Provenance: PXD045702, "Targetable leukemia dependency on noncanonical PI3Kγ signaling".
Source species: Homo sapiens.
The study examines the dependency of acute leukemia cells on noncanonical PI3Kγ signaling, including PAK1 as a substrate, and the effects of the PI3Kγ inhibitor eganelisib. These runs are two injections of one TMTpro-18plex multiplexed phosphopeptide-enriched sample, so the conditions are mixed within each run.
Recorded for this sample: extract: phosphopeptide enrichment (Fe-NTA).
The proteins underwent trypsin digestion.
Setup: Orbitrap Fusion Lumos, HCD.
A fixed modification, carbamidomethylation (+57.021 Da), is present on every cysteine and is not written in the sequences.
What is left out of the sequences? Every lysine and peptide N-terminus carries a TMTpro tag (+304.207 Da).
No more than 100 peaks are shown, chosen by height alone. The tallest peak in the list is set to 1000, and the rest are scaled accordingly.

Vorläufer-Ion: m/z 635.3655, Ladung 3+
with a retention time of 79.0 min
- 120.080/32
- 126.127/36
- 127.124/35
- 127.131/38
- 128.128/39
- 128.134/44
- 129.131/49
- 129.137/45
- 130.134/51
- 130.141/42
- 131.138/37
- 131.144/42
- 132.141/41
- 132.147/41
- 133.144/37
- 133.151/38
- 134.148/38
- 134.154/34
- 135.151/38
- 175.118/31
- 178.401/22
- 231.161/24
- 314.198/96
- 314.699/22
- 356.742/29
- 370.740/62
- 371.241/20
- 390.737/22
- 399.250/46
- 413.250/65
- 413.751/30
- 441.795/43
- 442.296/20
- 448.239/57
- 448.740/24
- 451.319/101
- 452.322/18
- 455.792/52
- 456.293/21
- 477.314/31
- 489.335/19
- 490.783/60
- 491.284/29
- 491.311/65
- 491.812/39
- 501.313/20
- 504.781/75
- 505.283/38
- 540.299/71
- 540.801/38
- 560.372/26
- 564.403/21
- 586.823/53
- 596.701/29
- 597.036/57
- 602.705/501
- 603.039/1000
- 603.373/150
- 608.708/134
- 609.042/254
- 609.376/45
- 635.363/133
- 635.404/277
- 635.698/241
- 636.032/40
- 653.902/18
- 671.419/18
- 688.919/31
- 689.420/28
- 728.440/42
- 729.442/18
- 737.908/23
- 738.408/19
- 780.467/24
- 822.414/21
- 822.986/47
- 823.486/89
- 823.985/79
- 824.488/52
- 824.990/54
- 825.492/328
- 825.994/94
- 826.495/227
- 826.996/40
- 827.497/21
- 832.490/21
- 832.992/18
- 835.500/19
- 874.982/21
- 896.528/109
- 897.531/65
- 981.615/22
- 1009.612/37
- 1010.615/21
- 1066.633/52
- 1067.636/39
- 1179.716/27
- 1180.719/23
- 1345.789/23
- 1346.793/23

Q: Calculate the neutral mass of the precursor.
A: 1903.075 Da, the result of (m/z minus 1.00728) times 3.

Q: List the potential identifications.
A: RPS[Phospho]LGLAPGGLAVVGR
Certainty: 0.99

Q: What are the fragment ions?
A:
ion	m/z
y1	175.118
y5	501.313
y7	671.419
y8	728.440
y9	825.492
y9^2	413.250
y10	896.528
y11	1009.612
y12	1066.633
y13	1179.716
b1^2	231.161
b5^2	448.239
b6^2	504.781
b7^2	540.299
b12^2	737.908
y15-H3PO4	1345.789
b3-H3PO4^2	314.198
b4-H3PO4^2	370.740
b5-H3PO4^2	399.250
b6-H3PO4^2	455.792
b7-H3PO4	981.615
b7-H3PO4^2	491.311
b12-H3PO4^2	688.919
prec-H3PO4^3	602.705
prec^3	635.363
tag reporter	126.127
tag reporter	127.124
tag reporter	127.131
tag reporter	128.128
tag reporter	128.134
tag reporter	129.131
tag reporter	129.137
tag reporter	130.134
tag reporter	130.141
tag reporter	131.138
tag reporter	131.144
tag reporter	132.141
tag reporter	132.147
tag reporter	133.144
tag reporter	133.151
tag reporter	134.148
tag reporter	134.154
tag reporter	135.151
b3-H3PO4^2 13C	314.699
b4-H3PO4^2 13C	371.241
y9^2 13C	413.751
b5^2 13C	448.740
b6-H3PO4^2 13C	456.293
b7-H3PO4^2 13C	491.812
b6^2 13C	505.283
b7^2 13C	540.801
prec-H3PO4^3 13C	603.039
prec-H3PO4^3 13C2	603.373
prec^3 13C	635.698
prec^3 13C2	636.032
b12-H3PO4^2 13C	689.420
y8 13C	729.442
b12^2 13C	738.408
y9 13C	826.495
y9 13C2	827.497
y10 13C	897.531
y11 13C	1010.615
y12 13C	1067.636
y13 13C	1180.719
y15-H3PO4 13C	1346.793

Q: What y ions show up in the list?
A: y1, y5, y7, y8, y9, y10, y11, y12 and y13.

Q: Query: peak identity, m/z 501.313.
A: The peak at m/z 501.313 is the ion y5, which here means the last 5 residues (AVVGR), charge 1+.